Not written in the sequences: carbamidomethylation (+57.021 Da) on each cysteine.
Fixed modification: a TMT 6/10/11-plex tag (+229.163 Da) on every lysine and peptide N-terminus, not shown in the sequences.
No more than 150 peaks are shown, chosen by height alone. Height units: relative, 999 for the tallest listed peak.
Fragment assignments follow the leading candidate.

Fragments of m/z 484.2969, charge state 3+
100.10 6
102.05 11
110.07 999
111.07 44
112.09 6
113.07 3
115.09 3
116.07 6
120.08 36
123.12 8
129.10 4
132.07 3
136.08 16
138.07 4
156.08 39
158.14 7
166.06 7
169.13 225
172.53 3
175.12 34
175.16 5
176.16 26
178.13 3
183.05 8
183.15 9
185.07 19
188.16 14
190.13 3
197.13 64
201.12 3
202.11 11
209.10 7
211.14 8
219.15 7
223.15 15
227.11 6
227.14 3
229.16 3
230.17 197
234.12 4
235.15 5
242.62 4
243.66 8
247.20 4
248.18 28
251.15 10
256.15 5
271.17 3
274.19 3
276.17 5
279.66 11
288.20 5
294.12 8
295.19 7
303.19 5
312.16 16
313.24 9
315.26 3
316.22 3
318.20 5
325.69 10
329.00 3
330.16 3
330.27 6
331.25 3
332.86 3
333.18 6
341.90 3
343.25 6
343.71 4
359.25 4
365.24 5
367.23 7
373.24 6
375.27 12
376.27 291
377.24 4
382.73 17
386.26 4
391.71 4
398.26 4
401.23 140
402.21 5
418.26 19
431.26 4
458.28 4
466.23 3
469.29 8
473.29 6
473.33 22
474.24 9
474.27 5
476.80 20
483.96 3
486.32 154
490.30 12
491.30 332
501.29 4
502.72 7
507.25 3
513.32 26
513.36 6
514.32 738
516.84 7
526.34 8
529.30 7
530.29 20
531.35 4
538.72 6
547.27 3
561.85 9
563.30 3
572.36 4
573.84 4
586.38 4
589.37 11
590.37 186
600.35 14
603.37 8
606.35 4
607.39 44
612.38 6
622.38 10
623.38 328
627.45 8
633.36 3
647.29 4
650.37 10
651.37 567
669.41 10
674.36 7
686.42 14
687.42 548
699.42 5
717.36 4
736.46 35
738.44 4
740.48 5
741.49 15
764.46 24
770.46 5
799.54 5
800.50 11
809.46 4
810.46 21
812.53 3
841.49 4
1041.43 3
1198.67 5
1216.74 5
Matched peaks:
y1 +K: 376.27
y2 +D: 491.30
y3 +V: 590.37
y4 +P: 687.42
y5 +L: 800.50
b2 +NG: 401.23
b3 +L: 514.32
b4 +H: 651.37
b5 +L: 764.46
b5++: 382.73
b6++ +P: 431.26
y1-NH3: 359.25
y2-H2O: 473.29
y2-NH3: 474.27
y3-H2O: 572.36
y4-H2O: 669.41
b4-H2O: 633.36
b8-H2O++: 529.30
a1: 316.22
a2: 373.24
a3: 486.32
a4: 623.38
a5: 736.46
int PV-CO: 169.13
int LP-CO: 183.15
int PV: 197.13
int LP: 211.14
int LH-CO: 223.15
int LH: 251.15
int PVD: 312.16
immonium H: 110.07
whole tag: 230.17
immonium H M+1: 111.07
Candidate peptides:
  NGLHLPVDK (99%)
Precursor mass error: -1.4 ppm
Cleavages seen: 7 of 8
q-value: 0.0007

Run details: Species sampled: Nematostella vectensis. Experimental condition: material: decellularized mesoglea (extracellular matrix). The digest was prepared with trypsin. Which instrument? Q Exactive.